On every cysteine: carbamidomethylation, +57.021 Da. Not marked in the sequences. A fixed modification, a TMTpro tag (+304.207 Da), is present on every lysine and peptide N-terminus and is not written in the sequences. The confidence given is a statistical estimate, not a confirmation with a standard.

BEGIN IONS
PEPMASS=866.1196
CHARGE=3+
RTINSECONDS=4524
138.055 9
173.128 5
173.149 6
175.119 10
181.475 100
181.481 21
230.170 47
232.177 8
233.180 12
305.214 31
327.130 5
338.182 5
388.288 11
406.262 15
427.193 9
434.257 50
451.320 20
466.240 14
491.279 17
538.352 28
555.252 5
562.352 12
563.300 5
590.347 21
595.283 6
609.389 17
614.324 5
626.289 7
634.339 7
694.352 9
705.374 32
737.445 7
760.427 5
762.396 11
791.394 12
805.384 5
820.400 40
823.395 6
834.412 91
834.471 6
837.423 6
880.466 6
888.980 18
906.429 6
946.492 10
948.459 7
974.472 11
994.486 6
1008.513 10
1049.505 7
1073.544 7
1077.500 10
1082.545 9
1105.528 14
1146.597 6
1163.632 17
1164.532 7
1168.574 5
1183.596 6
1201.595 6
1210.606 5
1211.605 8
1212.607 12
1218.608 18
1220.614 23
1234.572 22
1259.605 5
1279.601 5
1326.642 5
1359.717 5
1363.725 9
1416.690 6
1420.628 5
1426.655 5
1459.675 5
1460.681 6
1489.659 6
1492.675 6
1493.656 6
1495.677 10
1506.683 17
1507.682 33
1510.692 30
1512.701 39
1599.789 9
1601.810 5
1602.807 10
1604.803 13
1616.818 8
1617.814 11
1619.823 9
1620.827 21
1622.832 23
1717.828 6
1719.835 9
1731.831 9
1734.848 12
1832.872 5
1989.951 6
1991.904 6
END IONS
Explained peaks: 451.320 (y1 +K) | 538.352 (y2 +S) | 609.389 (y3 +A) | 737.445 (y4 +Q) | 1163.632 (y8) | 760.427 (y11++ +SLR) | 888.980 (y13++ +QE) | 946.492 (y14++ +D) | 434.257 (b1 +E) | 491.279 (b2 +G) | 590.347 (b3 +V) | 705.374 (b4 +D) | 820.400 (b5 +D) | 948.459 (b6 +Q) | 1077.500 (b7 +E) | 1164.532 (b8 +S) | 1617.814 (b12) | 994.486 (b15++ +NQQ) | 1146.597 (y8-NH3) | 880.466 (y13-NH3++) | 1073.544 (y17-NH3++) | 1259.605 (b9-H2O) | 1416.690 (b10-NH3) | 1599.789 (b12-H2O) | 406.262 (a1) | 562.352 (a3) | 1049.505 (a7) | 427.193 (int PSNQ) | 555.252 (int PSNQQ) | 626.289 (int PSNQQA) | 305.214 (whole tag)
Ranking:
1. EGVDDQESLRPSNQQASK: confident
PTMs: only the fixed ones
Calculated mass: 2595.3386 Da
Intensity explained: 33%
Backbone bonds with an ion: 14 of 17
Protein: Secretogranin-1 (Chgb, P16014)
Location: 131-148
Taxon: Mus musculus
Observed mass: 2595.337 Da

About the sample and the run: Organisms in this study: Homo sapiens and Mus musculus. Conditions of this sample: run type: fraction series; material: hippocampus; tmt channels: wild type and Crbn knockout mice (4 each); fraction: 10. The protease here was trypsin. MS2 spectra: HCD, acquired on Orbitrap Eclipse.